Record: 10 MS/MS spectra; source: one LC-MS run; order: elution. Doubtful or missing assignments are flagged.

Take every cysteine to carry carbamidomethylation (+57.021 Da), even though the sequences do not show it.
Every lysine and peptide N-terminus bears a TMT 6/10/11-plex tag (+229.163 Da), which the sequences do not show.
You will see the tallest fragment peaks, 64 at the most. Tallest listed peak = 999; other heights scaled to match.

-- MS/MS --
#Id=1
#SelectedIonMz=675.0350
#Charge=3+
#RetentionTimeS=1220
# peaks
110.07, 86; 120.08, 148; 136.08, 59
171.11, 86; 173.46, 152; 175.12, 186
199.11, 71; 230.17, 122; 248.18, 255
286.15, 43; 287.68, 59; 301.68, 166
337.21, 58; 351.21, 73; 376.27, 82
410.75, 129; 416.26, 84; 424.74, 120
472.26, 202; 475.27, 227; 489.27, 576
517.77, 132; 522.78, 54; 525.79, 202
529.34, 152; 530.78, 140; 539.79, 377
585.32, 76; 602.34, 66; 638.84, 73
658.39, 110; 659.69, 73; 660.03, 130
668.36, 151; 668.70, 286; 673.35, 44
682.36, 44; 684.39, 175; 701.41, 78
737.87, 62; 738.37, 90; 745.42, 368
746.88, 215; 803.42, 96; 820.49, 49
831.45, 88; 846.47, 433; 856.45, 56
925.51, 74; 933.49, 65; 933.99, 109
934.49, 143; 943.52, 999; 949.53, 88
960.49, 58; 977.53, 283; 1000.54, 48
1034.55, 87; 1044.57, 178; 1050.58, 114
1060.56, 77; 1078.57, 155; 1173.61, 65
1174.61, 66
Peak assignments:
y1: 175.12
y3: 416.26
y4: 529.34
y5: 658.39
y6: 745.42
y7: 846.47
y8: 943.52
y8(2+): 472.26
y9: 1044.57
y9(2+): 522.78
y10: 1173.61
b3: 602.34
b3(2+): 301.68
b4: 701.41
b4(2+): 351.21
b5(2+): 424.74
b6: 977.53
b6(2+): 489.27
b7: 1078.57
b7(2+): 539.79
b9(2+): 638.84
b10(2+): 682.36
b11(2+): 746.88
b12(2+): 803.42
y2-NH3: 286.15
y8-H2O: 925.51
b3-NH3: 585.32
b4-NH3: 684.39
b5-NH3: 831.45
b6-NH3: 960.49
b7-H2O: 1060.56
b7-H2O(2+): 530.78
b10-H2O(2+): 673.35
b11-H2O(2+): 737.87
a6: 949.53
a7: 1050.58
parent-H2O(3+): 668.36
internal-TP-CO: 171.11
internal-TP: 199.11
imm(F): 120.08
intact tag: 230.17
parent-H2O(3+) isotope: 668.70
b11-H2O(2+) isotope: 738.37
y10 isotope: 1174.61
Proposed sequence: RSEVFETPTSEILQR at M+2
Certainty: almost certain

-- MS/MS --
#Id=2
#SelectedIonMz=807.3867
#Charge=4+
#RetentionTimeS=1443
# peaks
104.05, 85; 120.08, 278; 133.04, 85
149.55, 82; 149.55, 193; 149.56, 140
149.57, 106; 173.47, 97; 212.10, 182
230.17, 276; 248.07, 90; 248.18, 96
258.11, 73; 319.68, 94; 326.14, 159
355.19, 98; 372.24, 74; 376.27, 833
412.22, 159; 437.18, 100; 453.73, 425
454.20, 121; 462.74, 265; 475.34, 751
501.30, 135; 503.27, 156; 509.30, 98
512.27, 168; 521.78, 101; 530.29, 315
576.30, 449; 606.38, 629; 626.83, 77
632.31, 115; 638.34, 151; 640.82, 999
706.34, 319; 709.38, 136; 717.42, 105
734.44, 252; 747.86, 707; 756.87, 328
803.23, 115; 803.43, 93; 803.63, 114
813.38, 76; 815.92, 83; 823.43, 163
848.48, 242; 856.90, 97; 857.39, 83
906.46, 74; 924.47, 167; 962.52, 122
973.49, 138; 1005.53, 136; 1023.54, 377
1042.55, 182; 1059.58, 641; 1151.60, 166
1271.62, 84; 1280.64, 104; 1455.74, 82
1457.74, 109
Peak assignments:
y1: 376.27
y2: 475.34
y3: 606.38
y4: 734.44
y5: 848.48
y6: 962.52
y7: 1059.58
y7(2+): 530.29
b2: 372.24
b3: 509.30
b4: 638.34
b4(2+): 319.68
b5: 709.38
b5(2+): 355.19
b6: 823.43
b6(2+): 412.22
b7: 924.47
b7(2+): 462.74
b8: 1023.54
b8(2+): 512.27
b9: 1151.60
b9(2+): 576.30
b10: 1280.64
b10(2+): 640.82
b11(2+): 706.34
b12(2+): 756.87
y4-NH3: 717.42
y7-NH3: 1042.55
y7-NH3(2+): 521.78
b7-H2O: 906.46
b7-H2O(2+): 453.73
b8-H2O: 1005.53
b8-H2O(2+): 503.27
b10-NH3(2+): 632.31
b12-H2O(2+): 747.86
b13-H2O(2+): 813.38
b14-H2O(2+): 856.90
internal-PN: 212.10
internal-SC: 248.07
internal-QE: 258.11
internal-PNN: 326.14
internal-PNNQ: 454.20
imm(M): 104.05
imm(F): 120.08
imm(C(cam)): 133.04
intact tag: 230.17
Proposed sequence: AAHEANTVQEMTMSCFEPNNQMVK at M+1
Certainty: almost certain

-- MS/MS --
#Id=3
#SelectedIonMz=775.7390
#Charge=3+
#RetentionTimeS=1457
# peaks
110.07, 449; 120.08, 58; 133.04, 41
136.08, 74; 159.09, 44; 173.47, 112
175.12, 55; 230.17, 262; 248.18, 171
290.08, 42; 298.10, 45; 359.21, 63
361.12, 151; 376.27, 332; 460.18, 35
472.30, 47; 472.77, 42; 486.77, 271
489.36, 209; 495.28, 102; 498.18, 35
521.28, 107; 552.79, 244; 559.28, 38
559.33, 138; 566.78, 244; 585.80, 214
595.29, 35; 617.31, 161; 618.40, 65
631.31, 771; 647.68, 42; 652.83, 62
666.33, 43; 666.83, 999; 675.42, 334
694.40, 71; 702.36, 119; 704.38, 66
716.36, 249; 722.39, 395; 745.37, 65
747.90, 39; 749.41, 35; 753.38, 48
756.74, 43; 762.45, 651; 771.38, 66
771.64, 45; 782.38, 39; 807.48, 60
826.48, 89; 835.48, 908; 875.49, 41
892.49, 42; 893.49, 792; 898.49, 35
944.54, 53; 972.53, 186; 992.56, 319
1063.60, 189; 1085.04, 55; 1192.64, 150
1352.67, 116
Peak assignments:
y1: 376.27
y2: 489.36
y3: 618.40
y4: 675.42
y5: 762.45
y6: 893.49
y7: 992.56
y8: 1063.60
y9: 1192.64
y10: 1352.67
y11(2+): 745.37
b1: 359.21
b2: 472.30
b3: 559.33
b4: 722.39
b5: 835.48
b6: 972.53
b6(2+): 486.77
b7(2+): 566.78
b8(2+): 631.31
b9(2+): 666.83
b10(2+): 716.36
y6-H2O: 875.49
b4-H2O: 704.38
a4: 694.40
a5: 807.48
a6: 944.54
internal-CE: 290.08
internal-HC: 298.10
internal-CEA: 361.12
internal-CEAV: 460.18
internal-HCEA: 498.18
imm(H): 110.07
imm(C(cam)): 133.04
imm(Y): 136.08
intact tag: 230.17
Proposed sequence: EISYLHCEAVMSGELK at M+1
Certainty: almost certain

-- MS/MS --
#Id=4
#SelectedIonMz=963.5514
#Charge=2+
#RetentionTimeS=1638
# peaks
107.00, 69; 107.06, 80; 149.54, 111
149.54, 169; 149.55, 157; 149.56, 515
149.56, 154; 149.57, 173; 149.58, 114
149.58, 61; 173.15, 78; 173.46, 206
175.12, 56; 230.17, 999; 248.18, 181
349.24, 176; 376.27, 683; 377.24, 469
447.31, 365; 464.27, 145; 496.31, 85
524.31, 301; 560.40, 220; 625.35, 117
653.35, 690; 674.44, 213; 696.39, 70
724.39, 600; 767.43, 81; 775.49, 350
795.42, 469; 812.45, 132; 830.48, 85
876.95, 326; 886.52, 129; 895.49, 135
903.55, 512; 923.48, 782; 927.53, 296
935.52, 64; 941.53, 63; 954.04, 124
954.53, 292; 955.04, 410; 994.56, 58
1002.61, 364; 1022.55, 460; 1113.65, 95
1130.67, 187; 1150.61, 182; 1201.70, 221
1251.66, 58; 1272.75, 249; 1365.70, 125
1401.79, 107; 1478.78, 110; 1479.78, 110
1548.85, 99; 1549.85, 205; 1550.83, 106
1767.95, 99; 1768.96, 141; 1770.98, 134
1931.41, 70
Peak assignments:
y1: 376.27
y2: 447.31
y3: 560.40
y4: 674.44
y5: 775.49
y6: 903.55
y7: 1002.61
y8: 1130.67
y9: 1201.70
y10: 1272.75
y11: 1401.79
y12: 1548.85
b1: 377.24
b2: 524.31
b3: 653.35
b4: 724.39
b5: 795.42
b6: 923.48
b7: 1022.55
b8: 1150.61
b9: 1251.66
b10: 1365.70
b11: 1478.78
y6-NH3: 886.52
y8-NH3: 1113.65
a1: 349.24
a2: 496.31
a3: 625.35
a4: 696.39
a5: 767.43
a6: 895.49
parent-H2O(2+): 954.04
parent-NH3(2+): 954.53
intact tag: 230.17
parent-NH3(2+) isotope: 955.04
b11 isotope: 1479.78
y12 isotope: 1549.85
Proposed sequence: FFEAAQVQTNLAK at M+1
Certainty: almost certain

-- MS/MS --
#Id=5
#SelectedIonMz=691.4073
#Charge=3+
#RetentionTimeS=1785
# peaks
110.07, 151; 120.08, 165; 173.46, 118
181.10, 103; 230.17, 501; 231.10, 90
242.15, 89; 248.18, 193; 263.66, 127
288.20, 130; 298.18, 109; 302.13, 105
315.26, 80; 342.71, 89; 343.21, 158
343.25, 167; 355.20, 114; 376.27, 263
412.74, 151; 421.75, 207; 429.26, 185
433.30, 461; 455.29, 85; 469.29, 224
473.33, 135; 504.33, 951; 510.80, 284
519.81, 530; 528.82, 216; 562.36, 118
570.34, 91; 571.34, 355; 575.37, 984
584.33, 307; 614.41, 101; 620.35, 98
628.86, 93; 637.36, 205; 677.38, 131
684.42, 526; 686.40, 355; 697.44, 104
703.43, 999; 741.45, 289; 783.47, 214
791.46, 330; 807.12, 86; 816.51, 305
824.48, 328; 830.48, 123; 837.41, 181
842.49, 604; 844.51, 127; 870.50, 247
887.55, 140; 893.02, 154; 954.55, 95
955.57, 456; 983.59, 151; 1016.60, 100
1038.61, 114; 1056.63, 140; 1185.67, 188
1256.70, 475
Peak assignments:
y2: 288.20
y7: 783.47
y8: 870.50
y9: 983.59
b2: 429.26
b6: 791.46
intact tag: 230.17
Proposed sequence: QAPPPAPTVLSPGLIDLR at M+1
Certainty: more likely than not

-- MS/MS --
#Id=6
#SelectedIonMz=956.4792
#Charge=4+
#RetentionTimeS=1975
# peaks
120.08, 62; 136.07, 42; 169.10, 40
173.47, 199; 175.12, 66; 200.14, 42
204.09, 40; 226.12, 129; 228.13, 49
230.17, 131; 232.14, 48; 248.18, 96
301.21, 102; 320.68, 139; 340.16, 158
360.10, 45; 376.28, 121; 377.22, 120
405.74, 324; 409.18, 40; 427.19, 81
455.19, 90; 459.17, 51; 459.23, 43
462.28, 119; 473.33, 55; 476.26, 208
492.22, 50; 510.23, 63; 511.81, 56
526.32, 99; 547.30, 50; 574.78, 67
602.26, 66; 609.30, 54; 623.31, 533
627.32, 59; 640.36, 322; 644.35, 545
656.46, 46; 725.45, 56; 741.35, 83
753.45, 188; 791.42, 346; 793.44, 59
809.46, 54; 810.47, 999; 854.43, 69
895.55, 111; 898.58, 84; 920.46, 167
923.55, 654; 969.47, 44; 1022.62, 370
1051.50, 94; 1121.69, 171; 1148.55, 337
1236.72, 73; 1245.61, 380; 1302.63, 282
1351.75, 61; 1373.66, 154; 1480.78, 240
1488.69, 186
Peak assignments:
y1: 175.12
y2: 232.14
y4: 476.26
y5: 547.30
y6: 644.35
y7: 791.42
y8: 920.46
y9: 1051.50
y10: 1148.55
y10(2+): 574.78
y11: 1245.61
y11(2+): 623.31
y12: 1302.63
y13: 1373.66
y14: 1488.69
b1: 301.21
b3: 526.32
b4: 640.36
b5: 753.45
b6: 810.47
b7: 923.55
b8: 1022.62
b9: 1121.69
b10: 1236.72
b11: 1351.75
b12: 1480.78
y4-NH3: 459.23
b6-NH3: 793.44
a5: 725.45
a7: 895.55
internal-PA: 169.10
internal-NL-CO: 200.14
internal-PQ: 226.12
internal-NL: 228.13
internal-PQN: 340.16
internal-DDE: 360.10
internal-PQNS: 427.19
internal-PPME: 455.19
internal-VDDE: 459.17
internal-PPMEF: 602.26
imm(F): 120.08
intact tag: 230.17
Proposed sequence: APQNLGIVVDDEPQNSTVNIDAGPPMEFPAPFGR at M+1
Certainty: highly likely

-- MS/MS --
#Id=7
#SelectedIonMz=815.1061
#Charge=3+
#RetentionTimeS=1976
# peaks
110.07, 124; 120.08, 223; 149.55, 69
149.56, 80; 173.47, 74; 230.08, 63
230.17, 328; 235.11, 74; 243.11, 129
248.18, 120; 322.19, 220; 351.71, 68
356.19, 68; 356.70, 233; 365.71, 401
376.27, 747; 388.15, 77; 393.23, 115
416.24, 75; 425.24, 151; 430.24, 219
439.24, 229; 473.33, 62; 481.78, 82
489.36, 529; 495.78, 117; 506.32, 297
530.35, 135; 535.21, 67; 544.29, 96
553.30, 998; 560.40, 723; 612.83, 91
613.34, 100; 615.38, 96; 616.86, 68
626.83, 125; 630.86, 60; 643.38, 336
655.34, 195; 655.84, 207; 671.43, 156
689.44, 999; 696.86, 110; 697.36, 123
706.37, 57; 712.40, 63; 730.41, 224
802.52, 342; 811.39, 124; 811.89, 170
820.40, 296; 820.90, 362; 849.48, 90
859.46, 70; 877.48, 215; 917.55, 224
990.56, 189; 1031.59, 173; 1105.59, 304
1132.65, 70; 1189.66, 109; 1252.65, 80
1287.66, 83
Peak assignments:
y1: 376.27
y2: 489.36
y3: 560.40
y4: 689.44
y5: 802.52
y6: 917.55
y7: 1031.59
y8: 1132.65
y9: 1189.66
b1: 393.23
b2: 506.32
b3: 643.38
b3(2+): 322.19
b4: 730.41
b4(2+): 365.71
b5: 877.48
b5(2+): 439.24
b6: 990.56
b6(2+): 495.78
b7: 1105.59
b7(2+): 553.30
b8: 1252.65
b8(2+): 626.83
b9(2+): 655.34
b12(2+): 820.40
y4-H2O: 671.43
b4-H2O: 712.40
b4-H2O(2+): 356.70
b5-H2O: 859.46
b5-H2O(2+): 430.24
b7-H2O(2+): 544.29
b10-H2O(2+): 696.86
b12-H2O(2+): 811.39
b12-NH3(2+): 811.89
a3: 615.38
a5: 849.48
internal-ND: 230.08
internal-SF: 235.11
internal-GTND: 388.15
imm(H): 110.07
imm(F): 120.08
intact tag: 230.17
b9(2+) isotope: 655.84
b10-H2O(2+) isotope: 697.36
b12(2+) isotope: 820.90
Proposed sequence: YLHSFLDFGTNDIEALK at M+2
Certainty: almost certain

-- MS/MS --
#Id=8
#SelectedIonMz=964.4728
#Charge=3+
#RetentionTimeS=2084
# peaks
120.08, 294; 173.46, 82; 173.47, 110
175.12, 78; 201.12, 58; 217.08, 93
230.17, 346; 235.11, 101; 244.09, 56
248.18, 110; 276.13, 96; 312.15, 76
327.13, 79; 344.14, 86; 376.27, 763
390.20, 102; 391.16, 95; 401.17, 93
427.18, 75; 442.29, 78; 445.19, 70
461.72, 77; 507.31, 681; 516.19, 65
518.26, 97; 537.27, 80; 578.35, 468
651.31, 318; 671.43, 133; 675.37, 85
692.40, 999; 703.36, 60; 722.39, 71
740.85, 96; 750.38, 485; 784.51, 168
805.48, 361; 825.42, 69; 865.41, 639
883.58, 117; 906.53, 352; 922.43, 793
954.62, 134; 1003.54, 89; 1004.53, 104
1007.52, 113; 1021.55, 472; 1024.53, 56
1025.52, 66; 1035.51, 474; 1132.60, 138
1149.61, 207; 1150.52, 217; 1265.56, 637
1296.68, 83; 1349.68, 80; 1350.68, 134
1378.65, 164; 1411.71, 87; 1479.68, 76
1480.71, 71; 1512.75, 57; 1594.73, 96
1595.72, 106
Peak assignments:
y1: 376.27
y2: 507.31
y3: 578.35
y4: 692.40
y5: 805.48
y6: 906.53
y7: 1021.55
y8: 1149.61
y9: 1296.68
y10: 1411.71
y11: 1512.75
b1: 390.20
b2: 537.27
b3: 651.31
b4: 750.38
b5: 865.41
b6: 922.43
b7: 1035.51
b9: 1265.56
b10: 1378.65
b12: 1594.73
y4-NH3: 675.37
y7-H2O: 1003.54
y7-NH3: 1004.53
a7: 1007.52
internal-TD: 217.08
internal-QD: 244.09
internal-FQ: 276.13
internal-IDD: 344.14
internal-DFQ: 391.16
internal-DGID: 401.17
internal-DDLT: 445.19
imm(F): 120.08
intact tag: 230.17
b12 isotope: 1595.72
Proposed sequence: CFNVDGIDDLTDFQDTLNAMK at M+1
Certainty: almost certain

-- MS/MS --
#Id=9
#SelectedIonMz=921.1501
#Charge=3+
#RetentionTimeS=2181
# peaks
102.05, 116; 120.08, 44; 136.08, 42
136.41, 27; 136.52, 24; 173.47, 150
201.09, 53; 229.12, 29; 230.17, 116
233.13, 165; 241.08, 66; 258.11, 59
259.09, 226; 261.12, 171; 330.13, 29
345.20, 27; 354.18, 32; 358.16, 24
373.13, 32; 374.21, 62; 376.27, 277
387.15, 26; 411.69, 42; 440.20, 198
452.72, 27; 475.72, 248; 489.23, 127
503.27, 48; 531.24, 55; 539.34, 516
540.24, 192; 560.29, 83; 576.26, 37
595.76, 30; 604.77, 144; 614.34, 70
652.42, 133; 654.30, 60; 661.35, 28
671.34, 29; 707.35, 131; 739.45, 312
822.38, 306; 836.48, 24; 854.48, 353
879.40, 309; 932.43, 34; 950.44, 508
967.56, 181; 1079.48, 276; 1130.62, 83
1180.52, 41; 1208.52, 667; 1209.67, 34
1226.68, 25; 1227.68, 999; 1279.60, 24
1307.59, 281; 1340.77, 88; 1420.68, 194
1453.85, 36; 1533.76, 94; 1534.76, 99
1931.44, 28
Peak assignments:
y1: 376.27
y2: 539.34
y3: 652.42
y4: 739.45
y5: 854.48
y6: 967.56
y7: 1130.62
y8: 1227.68
y8(2+): 614.34
y9: 1340.77
y10: 1453.85
b1: 345.20
b3: 503.27
b4: 560.29
b5: 707.35
b6: 822.38
b7: 879.40
b8: 950.44
b9: 1079.48
b10: 1208.52
b11: 1307.59
b12: 1420.68
b13: 1533.76
y5-H2O: 836.48
y8-H2O: 1209.67
b8-H2O: 932.43
a11: 1279.60
internal-AE: 201.09
internal-EV: 229.12
internal-PY-CO: 233.13
internal-EE-H2O: 241.08
internal-GAE: 258.11
internal-EE: 259.09
internal-PY: 261.12
internal-AEE: 330.13
internal-EEV: 358.16
internal-DGAE: 373.13
internal-LPY: 374.21
internal-GAEE: 387.15
internal-PYLD: 489.23
internal-PYLDS: 576.26
imm(E): 102.05
imm(F): 120.08
imm(Y): 136.08
intact tag: 230.17
b13 isotope: 1534.76
Proposed sequence: DGTGFDGAEEVLLPYLDSLYK at M+1
Certainty: almost certain

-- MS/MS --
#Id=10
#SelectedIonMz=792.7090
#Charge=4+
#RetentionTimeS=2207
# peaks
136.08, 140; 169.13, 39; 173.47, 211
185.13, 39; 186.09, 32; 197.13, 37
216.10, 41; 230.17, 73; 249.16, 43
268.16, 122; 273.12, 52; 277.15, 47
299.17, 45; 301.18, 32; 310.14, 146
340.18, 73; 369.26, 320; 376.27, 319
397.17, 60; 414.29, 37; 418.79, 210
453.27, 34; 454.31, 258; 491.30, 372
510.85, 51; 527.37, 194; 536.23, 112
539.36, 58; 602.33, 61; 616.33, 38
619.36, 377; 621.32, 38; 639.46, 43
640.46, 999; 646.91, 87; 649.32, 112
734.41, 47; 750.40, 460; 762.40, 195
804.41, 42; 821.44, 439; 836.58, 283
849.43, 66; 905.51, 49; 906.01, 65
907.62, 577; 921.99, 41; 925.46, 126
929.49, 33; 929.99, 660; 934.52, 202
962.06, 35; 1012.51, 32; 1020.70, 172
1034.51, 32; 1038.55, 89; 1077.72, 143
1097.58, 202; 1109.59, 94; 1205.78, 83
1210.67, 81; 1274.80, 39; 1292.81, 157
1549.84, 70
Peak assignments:
y1: 376.27
y2: 491.30
y3: 619.36
y4: 750.40
y5: 821.44
y6: 934.52
y7: 1097.58
y8: 1210.67
y11: 1549.84
b2: 414.29
b3: 527.37
b4: 640.46
b6: 836.58
b7: 907.62
b8: 1020.70
b9: 1077.72
b10: 1205.78
b11: 1292.81
y3-NH3: 602.33
y3-H2O(2+): 301.18
y5-NH3: 804.41
b11-H2O: 1274.80
internal-PV-CO: 169.13
internal-AL: 185.13
internal-GQ: 186.09
internal-PV: 197.13
internal-QS: 216.10
internal-IY-CO: 249.16
internal-PVA: 268.16
internal-GQS: 273.12
internal-IY: 277.15
internal-LGQ: 299.17
internal-PDP: 310.14
internal-PEL: 340.18
internal-PELI: 453.27
internal-PELIY: 616.33
imm(Y): 136.08
intact tag: 230.17
Proposed sequence: IALLPVALGQSP(+15.99)PDPELIYLAMQDK at M+1
Certainty: about even
Competing matches: IALLPVALGQSPP(+15.99)DPELIYLAMQDK at M+1 [about even]; IALLPVALGQSPPDP(+15.99)ELIYLAMQDK at M+1 [less likely]

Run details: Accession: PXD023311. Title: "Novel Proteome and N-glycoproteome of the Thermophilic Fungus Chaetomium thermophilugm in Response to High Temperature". The sample material stems from Thermochaetoides thermophila. The sample: strain: CGMCC 3.17990; material: mycelium; medium: CCM medium; time: 3 days growth; temperature: 30, 50 and 55 °C mixed in one TMT set; fraction: 16. enzyme=trypsin. Mass spectrometer: Q Exactive Plus. Fragmentation method: HCD.